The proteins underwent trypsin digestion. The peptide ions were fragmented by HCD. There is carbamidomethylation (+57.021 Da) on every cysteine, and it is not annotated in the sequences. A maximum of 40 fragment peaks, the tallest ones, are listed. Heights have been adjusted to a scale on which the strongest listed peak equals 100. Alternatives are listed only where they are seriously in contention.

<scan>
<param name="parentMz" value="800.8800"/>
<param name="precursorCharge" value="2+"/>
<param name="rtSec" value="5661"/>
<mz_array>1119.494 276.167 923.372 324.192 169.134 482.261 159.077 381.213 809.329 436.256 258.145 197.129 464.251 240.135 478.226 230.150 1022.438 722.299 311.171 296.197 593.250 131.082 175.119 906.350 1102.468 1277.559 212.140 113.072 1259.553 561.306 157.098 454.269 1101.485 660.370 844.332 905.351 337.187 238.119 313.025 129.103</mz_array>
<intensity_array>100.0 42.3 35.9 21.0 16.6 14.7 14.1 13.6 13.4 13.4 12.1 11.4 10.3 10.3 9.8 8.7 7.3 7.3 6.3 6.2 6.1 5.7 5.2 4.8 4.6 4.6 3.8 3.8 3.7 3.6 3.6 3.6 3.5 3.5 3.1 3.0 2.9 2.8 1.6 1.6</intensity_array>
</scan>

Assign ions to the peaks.
129.10 int. VG-CO, 131.08 int. GT-CO, 157.10 int. VG, 159.08 int. GT, 175.12 y1, 197.13 a2, 240.14 int. VGT-H2O, 258.15 int. VGT, 276.17 y2, 296.20 a3, 311.17 int. PVN, 324.19 b3, 381.21 b4, 454.27 a5, 464.25 b5-H2O, 478.23 y4, 482.26 b5, 561.31 b6-H2O, 593.25 y5, 660.37 b7-H2O, 722.30 y6, 809.33 y7, 906.35 y8-NH3, 923.37 y8, 1022.44 y9, 1101.49 y10-H2O, 1102.47 y10-NH3, 1119.49 y10, 1259.55 y12-H2O, 1277.56 y12

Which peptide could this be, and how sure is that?
[Gln->pyro-Glu]-QIVGTPVNSEDSDTR - 99%

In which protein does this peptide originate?
Deoxynucleotidyltransferase terminal-interacting protein 2 (DNTTIP2, Q5QJE6), residues 228 to 242.